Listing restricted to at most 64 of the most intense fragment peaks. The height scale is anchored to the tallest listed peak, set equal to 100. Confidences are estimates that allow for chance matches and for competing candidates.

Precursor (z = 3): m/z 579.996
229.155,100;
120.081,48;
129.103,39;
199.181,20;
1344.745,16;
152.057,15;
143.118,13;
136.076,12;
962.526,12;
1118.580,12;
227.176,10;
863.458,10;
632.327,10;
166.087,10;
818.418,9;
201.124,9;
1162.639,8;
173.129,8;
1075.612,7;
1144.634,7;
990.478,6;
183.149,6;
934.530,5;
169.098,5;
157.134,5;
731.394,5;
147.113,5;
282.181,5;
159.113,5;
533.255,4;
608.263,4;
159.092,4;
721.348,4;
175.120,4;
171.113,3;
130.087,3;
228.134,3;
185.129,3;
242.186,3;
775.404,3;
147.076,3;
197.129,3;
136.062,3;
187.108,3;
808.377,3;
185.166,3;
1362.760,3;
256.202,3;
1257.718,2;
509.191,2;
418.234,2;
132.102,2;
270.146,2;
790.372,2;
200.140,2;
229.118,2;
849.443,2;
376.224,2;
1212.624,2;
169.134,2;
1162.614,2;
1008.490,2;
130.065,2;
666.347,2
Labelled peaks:
120.081  F immonium
132.102  y1
169.134  b3-H2O 2+
173.129  int. LS-CO
199.181  a2
201.124  int. LS
227.176  b2
229.155  y2
242.186  int. IK
376.224  y3
509.191  int. PC[+57.0215]NH
608.263  int. PC[+57.0215]NHV
721.348  int. PC[+57.0215]NHVL
863.458  b7
934.530  a8
962.526  b8
1075.612  b9
1144.634  b10-H2O
1162.639  b10
1257.718  b11-H2O
1344.745  b12-H2O
1362.760  b12
Peptide candidates:
- IIKPC[+57.0215]NHVLSLSFPI	very high
Modified residues: carbamidomethylation on C5
Calculated monoisotopic mass: 1736.9647 Da
Cleavages seen: 8 of 14
Protein: Glutamate dehydrogenase 1, mitochondrial (Glud1, P26443)
Organism: Mus musculus
Cleavage: one end was not made by the enzyme

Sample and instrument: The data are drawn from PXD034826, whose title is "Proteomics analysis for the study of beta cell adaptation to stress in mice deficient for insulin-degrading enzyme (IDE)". Species sampled: Mus musculus. Recorded for this sample: strain: NOD; material: pancreatic islets. Proteolytic enzyme: trypsin. Run on timsTOF. The software merged each recognised isotope cluster into one peak at charge 1.